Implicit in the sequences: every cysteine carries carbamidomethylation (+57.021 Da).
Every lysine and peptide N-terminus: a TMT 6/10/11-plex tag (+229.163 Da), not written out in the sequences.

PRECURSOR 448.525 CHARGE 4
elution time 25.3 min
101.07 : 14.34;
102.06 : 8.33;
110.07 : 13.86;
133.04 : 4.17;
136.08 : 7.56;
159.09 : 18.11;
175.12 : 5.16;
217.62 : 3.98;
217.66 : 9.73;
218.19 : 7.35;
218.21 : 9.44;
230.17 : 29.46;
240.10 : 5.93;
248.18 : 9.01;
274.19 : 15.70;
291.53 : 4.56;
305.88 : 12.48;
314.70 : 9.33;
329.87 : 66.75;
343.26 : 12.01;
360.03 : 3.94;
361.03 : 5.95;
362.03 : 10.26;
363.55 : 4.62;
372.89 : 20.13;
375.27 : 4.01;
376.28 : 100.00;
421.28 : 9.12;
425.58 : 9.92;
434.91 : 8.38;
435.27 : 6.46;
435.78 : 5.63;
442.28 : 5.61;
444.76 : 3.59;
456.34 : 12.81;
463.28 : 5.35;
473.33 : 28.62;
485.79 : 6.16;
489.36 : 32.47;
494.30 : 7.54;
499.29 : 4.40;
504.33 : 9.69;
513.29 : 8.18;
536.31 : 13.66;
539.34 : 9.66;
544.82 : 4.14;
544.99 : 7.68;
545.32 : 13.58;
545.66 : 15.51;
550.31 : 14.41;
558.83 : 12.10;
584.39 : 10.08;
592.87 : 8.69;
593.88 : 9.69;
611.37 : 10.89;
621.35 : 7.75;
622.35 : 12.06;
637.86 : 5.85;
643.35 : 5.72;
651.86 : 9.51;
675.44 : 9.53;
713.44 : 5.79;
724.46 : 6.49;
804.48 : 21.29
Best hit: RKEDEWIK
Assignment confidence: good, 95%
Formula: C73[13C]12H138N17[15N]3O21
Intensity explained: 47%
Bonds covered: 5 of 7
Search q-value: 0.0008
From protein: Ubiquitin carboxyl-terminal hydrolase (Usp14, Q5U2N2)
Ions assigned: 376.28 y1, 489.36 y2, 675.44 y3, 804.48 y4, 291.53 b3 3+, 494.30 b4 2+, 329.87 b4 3+, 558.83 b5 2+, 372.89 b5 3+, 651.86 b6 2+, 434.91 b6 3+, 485.79 b4-NH3 2+, 550.31 b5-NH3 2+, 643.35 b6-NH3 2+, 102.06 imm(E), 159.09 imm(W), 230.17 whole tag

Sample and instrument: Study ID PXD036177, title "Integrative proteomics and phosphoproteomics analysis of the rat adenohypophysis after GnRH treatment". The sample is from Rattus norvegicus. Conditions of this sample: material: adenohypophysis; multiplexed conditions: negative control and GnRH (gonadorelin) treated. The protein sample was treated with trypsin for digestion. Which instrument and fragmentation? Q Exactive HF and HCD.